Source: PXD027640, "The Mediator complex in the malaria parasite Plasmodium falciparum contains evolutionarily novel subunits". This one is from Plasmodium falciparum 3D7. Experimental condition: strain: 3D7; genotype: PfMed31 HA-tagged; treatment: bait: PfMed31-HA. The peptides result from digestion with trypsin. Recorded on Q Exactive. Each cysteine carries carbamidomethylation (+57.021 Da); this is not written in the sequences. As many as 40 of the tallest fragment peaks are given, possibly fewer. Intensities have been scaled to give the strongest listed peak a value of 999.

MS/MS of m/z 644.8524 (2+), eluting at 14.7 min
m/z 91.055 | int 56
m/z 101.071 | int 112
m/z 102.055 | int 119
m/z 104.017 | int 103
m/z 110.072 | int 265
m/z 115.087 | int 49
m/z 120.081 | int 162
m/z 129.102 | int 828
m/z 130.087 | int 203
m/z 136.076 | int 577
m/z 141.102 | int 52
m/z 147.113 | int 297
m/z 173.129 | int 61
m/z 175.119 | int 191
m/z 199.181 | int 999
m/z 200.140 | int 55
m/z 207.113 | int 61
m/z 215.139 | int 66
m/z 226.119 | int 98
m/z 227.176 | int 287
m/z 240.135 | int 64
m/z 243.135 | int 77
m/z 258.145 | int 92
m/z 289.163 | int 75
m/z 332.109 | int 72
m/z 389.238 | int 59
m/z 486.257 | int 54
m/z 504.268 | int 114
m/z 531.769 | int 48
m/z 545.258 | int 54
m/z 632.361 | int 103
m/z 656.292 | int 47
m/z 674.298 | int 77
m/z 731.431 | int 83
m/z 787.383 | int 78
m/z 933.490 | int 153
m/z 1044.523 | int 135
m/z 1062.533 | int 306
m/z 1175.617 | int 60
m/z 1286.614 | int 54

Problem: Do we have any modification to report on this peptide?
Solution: No, none.

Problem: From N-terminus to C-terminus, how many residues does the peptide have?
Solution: The peptide has 11 residues.

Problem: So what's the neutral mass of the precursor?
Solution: 1287.690 Da. Working: subtract the proton mass 1.00728 from the m/z, then multiply by 2.

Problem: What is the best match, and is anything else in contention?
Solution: LIESDVKDIEK - 0.99

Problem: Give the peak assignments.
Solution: 147.113 y1, 389.238 y3, 504.268 y4, 632.361 y5, 731.431 y6, 933.490 y8, 1062.533 y9, 531.769 y9++, 1175.617 y10, 227.176 b2, 129.102 y1-H2O, 130.087 y1-NH3, 258.145 y2-H2O, 486.257 y4-H2O, 1044.523 y9-H2O, 199.181 a2, 215.139 int. IE-CO, 243.135 int. IE, 332.109 int. ESD, 102.055 imm E

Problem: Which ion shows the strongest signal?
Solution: The annotation at m/z 199.181 is a2, which stands for the first 2 residues (LI), charge 1+, minus CO.

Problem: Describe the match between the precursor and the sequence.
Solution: The m/z calculates to 644.8534, so the error is -1.5 ppm.

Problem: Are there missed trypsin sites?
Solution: 1, C-terminal to K7.

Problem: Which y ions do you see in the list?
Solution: y1, y3, y4, y5, y6, y8, y9 and y10.